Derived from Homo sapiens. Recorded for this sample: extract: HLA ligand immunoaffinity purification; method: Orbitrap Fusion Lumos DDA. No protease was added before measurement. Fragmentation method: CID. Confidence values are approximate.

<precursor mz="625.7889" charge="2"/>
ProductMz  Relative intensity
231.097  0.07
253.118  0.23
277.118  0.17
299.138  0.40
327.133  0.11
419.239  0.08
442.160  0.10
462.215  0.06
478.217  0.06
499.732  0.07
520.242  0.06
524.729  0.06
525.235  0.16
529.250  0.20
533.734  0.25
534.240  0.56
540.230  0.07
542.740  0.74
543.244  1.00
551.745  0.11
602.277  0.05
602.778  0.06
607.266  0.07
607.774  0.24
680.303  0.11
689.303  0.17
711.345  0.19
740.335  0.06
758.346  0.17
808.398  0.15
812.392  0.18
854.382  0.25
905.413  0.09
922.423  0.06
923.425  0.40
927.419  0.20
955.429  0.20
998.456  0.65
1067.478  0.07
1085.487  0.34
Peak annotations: 253.118 (y2); 540.230 (y5); 419.239 (b3); 711.345 (b5); 812.392 (b6); 927.419 (b7); 998.456 (b8); 499.732 (b8^2); 1085.487 (b9); 543.244 (b9^2); 1067.478 (b9-H2O); 534.240 (b9-H2O^2)
Best match: VYREYTDASF
Match confidence: 0.99
Mass error: +1.4 ppm | Cleavages seen: 6 of 9 | Organism: Homo sapiens
Likely also present: YYDKHFTEF, charge 2, m/z 625.28; its peaks: 327.133 (b2); 442.160 (b3); 680.303 (y5); 808.398 (y6); 854.382 (b6); 923.425 (y7); 955.429 (b7)